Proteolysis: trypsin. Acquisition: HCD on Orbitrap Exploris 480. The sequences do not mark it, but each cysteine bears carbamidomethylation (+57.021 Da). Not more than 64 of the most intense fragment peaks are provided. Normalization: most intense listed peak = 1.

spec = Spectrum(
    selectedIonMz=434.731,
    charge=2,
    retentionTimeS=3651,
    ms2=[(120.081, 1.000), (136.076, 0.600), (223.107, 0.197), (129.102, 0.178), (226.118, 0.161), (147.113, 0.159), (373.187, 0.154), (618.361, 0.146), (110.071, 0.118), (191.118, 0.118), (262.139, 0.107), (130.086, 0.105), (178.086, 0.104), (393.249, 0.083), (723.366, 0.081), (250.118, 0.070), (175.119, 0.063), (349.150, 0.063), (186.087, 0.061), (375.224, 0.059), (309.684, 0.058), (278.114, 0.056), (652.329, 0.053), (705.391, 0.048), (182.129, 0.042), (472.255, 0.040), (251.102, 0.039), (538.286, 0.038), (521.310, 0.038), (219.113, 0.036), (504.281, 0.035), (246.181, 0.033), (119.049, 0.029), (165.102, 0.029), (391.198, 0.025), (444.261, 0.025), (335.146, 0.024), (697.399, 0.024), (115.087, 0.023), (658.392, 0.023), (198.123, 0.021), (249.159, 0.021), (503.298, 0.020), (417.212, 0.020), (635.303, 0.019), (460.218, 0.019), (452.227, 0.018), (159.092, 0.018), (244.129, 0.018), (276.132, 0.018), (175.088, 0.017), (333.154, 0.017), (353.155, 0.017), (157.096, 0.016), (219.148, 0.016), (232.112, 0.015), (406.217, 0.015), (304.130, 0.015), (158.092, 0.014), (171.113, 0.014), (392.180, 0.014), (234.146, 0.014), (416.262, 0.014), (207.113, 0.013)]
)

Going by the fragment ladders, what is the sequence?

Charge 2+ and m/z 434.731 put the neutral mass of the precursor at 867.447 Da.

The y-ion series, read from the C-terminus, with a start of 19.018 (water plus a proton):
y1 147.113: +128.095 = K
y2 246.181: +99.068 = V
y3 393.249: +147.068 = F
y4 521.310: +128.061 = Q
y5 618.361: +97.051 = P
y6 705.391: +87.030 = S
Last y -> MH+ (whole peptide): 163.06 = Y

The spectrum is assigned to YSPQFVK, calculated mass 867.449 Da.

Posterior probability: 0.99
Ion assignments:
120.081	F immonium
129.102	y_1-H2O
130.086	y_1-NH3
136.076	Y immonium
147.113	y_1
198.123	int(PQ-CO)
223.107	a_2
226.118	int(PQ)
246.181	y_2
251.102	b_2
276.132	int(QF)
309.684	y_5++
373.187	int(PQF)
393.249	y_3
460.218	int(SPQF)
472.255	int(PQFV)
503.298	y_4-H2O
504.281	y_4-NH3
521.310	y_4
618.361	y_5
705.391	y_6
Likely interfering peptide: FANYIDK (2+, m/z 435.72): b_2 219.113, y_2 262.139, b_3 333.154, y_3 375.224, y_4 538.286, y_5 652.329, y_6 723.366